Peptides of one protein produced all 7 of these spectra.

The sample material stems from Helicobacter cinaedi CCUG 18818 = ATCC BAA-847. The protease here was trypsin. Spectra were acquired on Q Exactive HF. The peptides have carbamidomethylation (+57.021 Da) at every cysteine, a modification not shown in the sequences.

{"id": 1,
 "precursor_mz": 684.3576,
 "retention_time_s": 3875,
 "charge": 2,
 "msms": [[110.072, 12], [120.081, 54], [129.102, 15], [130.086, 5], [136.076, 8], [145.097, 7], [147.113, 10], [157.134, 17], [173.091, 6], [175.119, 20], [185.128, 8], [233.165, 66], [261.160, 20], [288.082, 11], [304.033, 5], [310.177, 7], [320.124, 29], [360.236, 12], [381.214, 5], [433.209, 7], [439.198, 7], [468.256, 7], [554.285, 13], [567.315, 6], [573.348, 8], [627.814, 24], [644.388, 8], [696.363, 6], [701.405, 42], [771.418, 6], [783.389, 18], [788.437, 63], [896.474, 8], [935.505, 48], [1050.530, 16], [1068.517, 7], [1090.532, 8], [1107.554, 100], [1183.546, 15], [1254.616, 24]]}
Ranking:
  IFGDFSGANVGKR - secure, 99%
Peak annotations: imm(F) = 120.08; y1 = 175.12; a2 = 233.17; b2 = 261.16; int FGD = 320.12; y3 = 360.24; b4 = 433.21; y9^2 = 468.26; y11^2 = 554.29; y5 = 573.35; y12^2 = 627.81; y6 = 644.39; y7 = 701.41; y8-NH3 = 771.42; y8 = 788.44; y9 = 935.51; y10 = 1050.53; y11-NH3 = 1090.53; y11 = 1107.55; y12 = 1254.62

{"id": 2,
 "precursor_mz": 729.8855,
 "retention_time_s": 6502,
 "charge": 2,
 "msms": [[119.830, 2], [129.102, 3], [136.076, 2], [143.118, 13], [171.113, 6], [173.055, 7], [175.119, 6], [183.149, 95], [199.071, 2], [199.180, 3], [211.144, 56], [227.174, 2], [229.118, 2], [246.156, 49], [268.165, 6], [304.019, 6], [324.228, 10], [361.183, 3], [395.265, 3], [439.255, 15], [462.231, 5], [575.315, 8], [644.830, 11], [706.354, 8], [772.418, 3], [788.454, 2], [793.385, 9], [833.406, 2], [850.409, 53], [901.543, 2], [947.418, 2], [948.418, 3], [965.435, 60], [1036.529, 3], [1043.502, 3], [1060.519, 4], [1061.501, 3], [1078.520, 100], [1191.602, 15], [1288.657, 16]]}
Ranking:
  AVPILDGSMLTDAR - secure, 99%
Peak annotations: a2 = 143.12; b2 = 171.11; int DG = 173.06; y1 = 175.12; int PI-CO = 183.15; int IL-CO = 199.18; int PI = 211.14; int IL = 227.17; int LD = 229.12; y2 = 246.16; b3 = 268.17; int PIL = 324.23; y3 = 361.18; int PILD = 439.26; y4 = 462.23; y5 = 575.32; y12^2 = 644.83; y6 = 706.35; y7 = 793.39; y8 = 850.41; y9-H2O = 947.42; y9-H2O 13C = 948.42; y9 = 965.44; y10-NH3 = 1061.50; y10 = 1078.52; y11 = 1191.60; y12 = 1288.66

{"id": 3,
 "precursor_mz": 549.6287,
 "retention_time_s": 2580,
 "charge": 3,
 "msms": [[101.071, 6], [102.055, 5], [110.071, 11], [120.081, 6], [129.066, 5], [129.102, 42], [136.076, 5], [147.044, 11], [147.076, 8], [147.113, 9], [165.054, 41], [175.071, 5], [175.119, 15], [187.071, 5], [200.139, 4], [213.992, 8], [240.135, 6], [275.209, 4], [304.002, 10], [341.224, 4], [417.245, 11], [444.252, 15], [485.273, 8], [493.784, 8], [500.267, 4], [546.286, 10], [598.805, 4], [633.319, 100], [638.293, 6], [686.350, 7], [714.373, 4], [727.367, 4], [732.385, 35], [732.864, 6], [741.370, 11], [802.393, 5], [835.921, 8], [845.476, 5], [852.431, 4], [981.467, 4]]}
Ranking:
  SSQKKENLVSEIER - secure, 99%
Peak annotations: imm(Q) = 101.07; imm(E) = 102.06; a2 = 147.08; b2 = 175.07; y1 = 175.12; y3 = 417.25; int KENL = 485.27; y4 = 546.29; y5 = 633.32; y6-H2O = 714.37; y6 = 732.39; y7 = 845.48

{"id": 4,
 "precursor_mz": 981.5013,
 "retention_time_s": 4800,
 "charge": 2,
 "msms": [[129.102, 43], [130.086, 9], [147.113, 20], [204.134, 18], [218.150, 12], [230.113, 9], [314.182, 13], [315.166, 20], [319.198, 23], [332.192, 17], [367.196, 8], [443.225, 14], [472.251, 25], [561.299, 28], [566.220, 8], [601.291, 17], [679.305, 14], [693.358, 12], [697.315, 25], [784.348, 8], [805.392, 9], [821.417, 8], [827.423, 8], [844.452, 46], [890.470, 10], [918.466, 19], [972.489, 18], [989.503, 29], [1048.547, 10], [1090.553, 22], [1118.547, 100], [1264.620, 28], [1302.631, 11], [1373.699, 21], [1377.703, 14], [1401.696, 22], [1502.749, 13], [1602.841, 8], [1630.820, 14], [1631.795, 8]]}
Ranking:
  SRLDEFGLAEPSVTQQGK - secure, 99%
Peak annotations: y1-H2O = 129.10; y1-NH3 = 130.09; y1 = 147.11; y2 = 204.13; int TQ = 230.11; y3-H2O = 314.18; y3-NH3 = 315.17; y3 = 332.19; y4-NH3 = 443.23; b4 = 472.25; y5 = 561.30; b5 = 601.29; y8-NH3 = 827.42; y8 = 844.45; a8 = 890.47; b8 = 918.47; p-H2O^2 = 972.49; b9 = 989.50; a10 = 1090.55; b10 = 1118.55; b12 = 1302.63; a13 = 1373.70; b13 = 1401.70; b14 = 1502.75; b15 = 1630.82

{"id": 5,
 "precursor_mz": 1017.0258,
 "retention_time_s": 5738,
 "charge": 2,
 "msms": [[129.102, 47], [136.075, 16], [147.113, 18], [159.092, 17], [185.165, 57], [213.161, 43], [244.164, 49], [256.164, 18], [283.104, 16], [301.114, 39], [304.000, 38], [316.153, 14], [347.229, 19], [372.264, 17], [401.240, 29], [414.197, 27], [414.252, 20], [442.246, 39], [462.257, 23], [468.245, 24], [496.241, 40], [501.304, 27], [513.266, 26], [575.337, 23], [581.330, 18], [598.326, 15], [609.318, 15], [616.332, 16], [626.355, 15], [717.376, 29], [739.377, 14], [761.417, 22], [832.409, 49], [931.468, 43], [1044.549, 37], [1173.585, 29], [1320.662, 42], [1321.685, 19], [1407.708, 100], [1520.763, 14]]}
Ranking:
  VLEGNISFELVDTDEKPK - secure, 99%
Peak annotations: y1-H2O = 129.10; y1 = 147.11; a2 = 185.17; b2 = 213.16; y2 = 244.16; int EGN-H2O = 283.10; int EGN = 301.11; y3 = 372.26; int LEGN = 414.20; b5-NH3 = 496.24; y4 = 501.30; b5 = 513.27; y5-H2O = 598.33; b6-NH3 = 609.32; y5 = 616.33; b6 = 626.36; y6 = 717.38; y7 = 832.41; y8 = 931.47; y9 = 1044.55; y10 = 1173.59; y11 = 1320.66; y12 = 1407.71; y13 = 1520.76

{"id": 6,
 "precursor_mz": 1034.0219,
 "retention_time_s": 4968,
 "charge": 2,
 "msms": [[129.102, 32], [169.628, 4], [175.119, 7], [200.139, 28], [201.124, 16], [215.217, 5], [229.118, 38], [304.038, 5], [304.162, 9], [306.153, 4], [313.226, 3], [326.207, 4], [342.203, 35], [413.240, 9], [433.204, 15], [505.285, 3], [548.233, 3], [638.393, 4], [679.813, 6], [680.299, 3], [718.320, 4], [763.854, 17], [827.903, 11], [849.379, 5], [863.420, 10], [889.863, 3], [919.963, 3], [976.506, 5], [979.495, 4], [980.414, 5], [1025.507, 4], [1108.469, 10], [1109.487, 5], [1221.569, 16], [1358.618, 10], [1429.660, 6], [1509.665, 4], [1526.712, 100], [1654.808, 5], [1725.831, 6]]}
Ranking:
  DLIAKPAHLQMMAVDEER - secure, 99%
Peak annotations: y1 = 175.12; int AK = 200.14; a2 = 201.12; b2 = 229.12; y2 = 304.16; int PAH = 306.15; b3 = 342.20; b4 = 413.24; y3 = 433.20; y4 = 548.23; b6 = 638.39; y11^2 = 679.81; y13^2 = 763.85; y14^2 = 827.90; y7 = 849.38; y15^2 = 863.42; y16^2 = 919.96; y17^2 = 976.51; y8 = 980.41; p-NH3^2 = 1025.51; y9 = 1108.47; y10 = 1221.57; y11 = 1358.62; y12 = 1429.66; y13-NH3 = 1509.67; y13 = 1526.71; y14 = 1654.81; y15 = 1725.83

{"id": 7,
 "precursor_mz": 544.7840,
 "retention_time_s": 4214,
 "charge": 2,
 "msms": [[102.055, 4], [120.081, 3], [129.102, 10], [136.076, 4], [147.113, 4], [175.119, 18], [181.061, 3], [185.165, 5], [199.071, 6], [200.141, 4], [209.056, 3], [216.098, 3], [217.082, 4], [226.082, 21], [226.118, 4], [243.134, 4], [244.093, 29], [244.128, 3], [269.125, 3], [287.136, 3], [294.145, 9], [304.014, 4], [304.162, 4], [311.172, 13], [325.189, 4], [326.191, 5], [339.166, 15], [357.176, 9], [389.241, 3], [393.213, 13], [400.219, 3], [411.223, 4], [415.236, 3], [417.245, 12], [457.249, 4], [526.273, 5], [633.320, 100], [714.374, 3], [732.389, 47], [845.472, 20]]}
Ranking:
  ENLVSEIER - secure, 99%
Peak annotations: a1 = 102.06; y1 = 175.12; int SE-H2O = 199.07; a2 = 216.10; int SE = 217.08; b2-H2O = 226.08; int EI = 243.13; b2 = 244.09; y2-NH3 = 287.14; y2 = 304.16; b3-H2O = 339.17; b3 = 357.18; y3-NH3 = 400.22; y3 = 417.25; y5 = 633.32; y6-H2O = 714.37; y6 = 732.39; y7 = 845.47

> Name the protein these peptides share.
Protein translocase subunit SecD (secD, A0AAI8QGP3).

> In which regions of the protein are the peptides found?
VLEGNISFELVDTDEKPK (93-110), SRLDEFGLAEPSVTQQGK (156-173), DLIAKPAHLQMMAVDEER (194-211), SSQKKENLVSEIER (262-275), ENLVSEIER (267-275), AVPILDGSMLTDAR (295-308), IFGDFSGANVGKR (330-342).

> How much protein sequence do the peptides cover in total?
95 of 591 residues; coverage 16%.